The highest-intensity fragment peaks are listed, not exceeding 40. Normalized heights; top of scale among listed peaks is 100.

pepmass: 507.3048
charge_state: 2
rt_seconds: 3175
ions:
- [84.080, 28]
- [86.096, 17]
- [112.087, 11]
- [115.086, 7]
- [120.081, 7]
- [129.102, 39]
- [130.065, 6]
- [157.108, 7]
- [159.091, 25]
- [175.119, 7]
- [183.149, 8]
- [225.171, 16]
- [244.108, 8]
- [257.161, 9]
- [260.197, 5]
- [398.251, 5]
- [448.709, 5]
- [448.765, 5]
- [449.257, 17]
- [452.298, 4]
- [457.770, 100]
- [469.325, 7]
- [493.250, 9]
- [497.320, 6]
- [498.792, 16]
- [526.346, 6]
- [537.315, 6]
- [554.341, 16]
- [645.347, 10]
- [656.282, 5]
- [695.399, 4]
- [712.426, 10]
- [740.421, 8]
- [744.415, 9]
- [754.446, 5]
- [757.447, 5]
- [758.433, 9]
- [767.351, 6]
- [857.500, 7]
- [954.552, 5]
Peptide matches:
#1 RLAGVGWRV	highly likely, 90%
#2 RLAGGVWRV	less likely, 5%
Modifications: none | Elemental formula: C46H76N16O10 | Theoretical neutral mass: 1012.5930 Da | Bond coverage: 7 of 8 | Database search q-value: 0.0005 | Source protein: COMM domain-containing protein 4 (COMMD4, Q9H0A8)
Peak assignments for the leading candidate: 86.096 [imm L/I] | 112.087 [imm R-NH3] | 159.091 [imm W] | 257.161 [y2-NH3] | 398.251 [b4] | 448.765 [b8^2] | 469.325 [a5] | 497.320 [b5] | 498.792 [p-NH3^2] | 526.346 [a6] | 537.315 [b6-NH3] | 554.341 [b6] | 712.426 [a7] | 740.421 [b7] | 744.415 [y7] | 857.500 [y8]

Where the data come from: The material is from Homo sapiens. Sample details: run type: fraction series; strain: SK-N-MC expressing HLA-A*02:01; material: cells; health: Ewing sarcoma; treatment: interferon gamma; dose: 100 IU/mL; time: 24 h; extract: HLA class I peptides (bb7.2 immunoprecipitation); fraction: 2. The workflow contained no protease digestion step. Instrument: Orbitrap Fusion, HCD.